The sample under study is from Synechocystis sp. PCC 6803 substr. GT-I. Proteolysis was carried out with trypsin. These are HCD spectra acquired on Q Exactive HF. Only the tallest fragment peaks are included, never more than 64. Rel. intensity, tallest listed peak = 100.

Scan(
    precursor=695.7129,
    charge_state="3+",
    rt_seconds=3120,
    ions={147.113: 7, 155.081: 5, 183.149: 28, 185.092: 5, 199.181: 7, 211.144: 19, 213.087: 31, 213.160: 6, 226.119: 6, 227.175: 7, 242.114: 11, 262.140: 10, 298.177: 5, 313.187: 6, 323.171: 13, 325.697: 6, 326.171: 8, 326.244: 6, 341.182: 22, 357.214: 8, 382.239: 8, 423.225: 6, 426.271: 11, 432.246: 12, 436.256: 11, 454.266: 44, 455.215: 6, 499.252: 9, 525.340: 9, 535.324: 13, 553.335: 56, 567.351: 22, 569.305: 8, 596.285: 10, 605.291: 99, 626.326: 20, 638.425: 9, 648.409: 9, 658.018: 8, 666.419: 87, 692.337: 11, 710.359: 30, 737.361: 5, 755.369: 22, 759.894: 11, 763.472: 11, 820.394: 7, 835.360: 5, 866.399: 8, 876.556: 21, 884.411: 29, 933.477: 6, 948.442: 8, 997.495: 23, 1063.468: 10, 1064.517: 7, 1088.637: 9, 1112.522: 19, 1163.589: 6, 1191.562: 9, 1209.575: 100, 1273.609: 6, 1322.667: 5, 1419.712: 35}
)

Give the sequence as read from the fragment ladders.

Neutral precursor mass: 2084.117 Da, from m/z 695.7129 at charge 3+.

The y series is read from the C-terminus and starts from water plus a proton (19.018):
y1 147.113: +128.095 = K
y2 262.140: +115.027 = D
y4 432.246: +170.106 = a gap that fits A + V, or G + L/I (order open)
y5 569.305: +137.059 = H
y6 626.326: +57.021 = G
y7 755.369: +129.043 = E
y8 884.411: +129.042 = E
y9 997.495: +113.084 = L/I
y10 1112.522: +115.027 = D
y11 1209.575: +97.053 = P
y12 1322.667: +113.092 = L/I
y13 1419.712: +97.045 = P
Last y ion to MH+: 665.41 = a gap, not read here

The b ladder begins at 1.007 (a proton) and is read from the N-terminus:
b2 211.144: +210.137 = a gap that fits L/I + P (order open)
b? 454.266: +243.122 = a gap that fits D + K, or R + S (order open)
b? 567.351: +113.085 = L/I
b? 666.419: +99.068 = V
b? 763.472: +97.053 = P
b? 876.556: +113.084 = L/I
b? 1088.637: +212.081 = a gap that fits D + P (order open)

From these steps alone: [210.137][243.122]LVPLPDLEEGH[170.106]DK. L = Leu or Ile.

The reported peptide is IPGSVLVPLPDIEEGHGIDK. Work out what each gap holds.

IP accounts for the 210.137 gap (calc. 210.137).
GSV accounts for the 243.122 gap (calc. 243.122).
GI accounts for the 170.106 gap (calc. 170.106).
The whole peptide comes to 2084.115 Da, against 2084.117 measured.

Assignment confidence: 98%
What each peak is:
y1+	147.11
internal-PG	155.08
a2+	183.15
internal-PD-CO	185.09
b2+	211.14
internal-PD	213.09
internal-VL	213.16
internal-PGS	242.11
y2+	262.14
internal-LPD	326.17
internal-PGSV	341.18
y3-H2O+	357.21
internal-PLPD	423.23
a5+	426.27
y4+	432.25
b5-H2O+	436.26
b5+	454.27
internal-PDIE	455.22
y9++	499.25
internal-PGSVLV	553.34
b6+	567.35
y5+	569.31
y11-H2O++	596.29
y11++	605.29
y6+	626.33
a7+	638.43
b7-H2O+	648.41
y19+++	658.02
b7+	666.42
y13++	710.36
y7-H2O+	737.36
y7+	755.37
y14++	759.89
b8+	763.47
y8-H2O+	866.40
b9+	876.56
y8+	884.41
y9+	997.50
b11+	1088.64
y10+	1112.52
y11-H2O+	1191.56
y11+	1209.58
y12+	1322.67
y13+	1419.71
Likely also present: LIVMIQPSFGER [z=2] - b2+ 227.18, b3+ 326.24, y6+ 692.34, y7+ 820.39, y8+ 933.48, y9+ 1064.52, y10+ 1163.59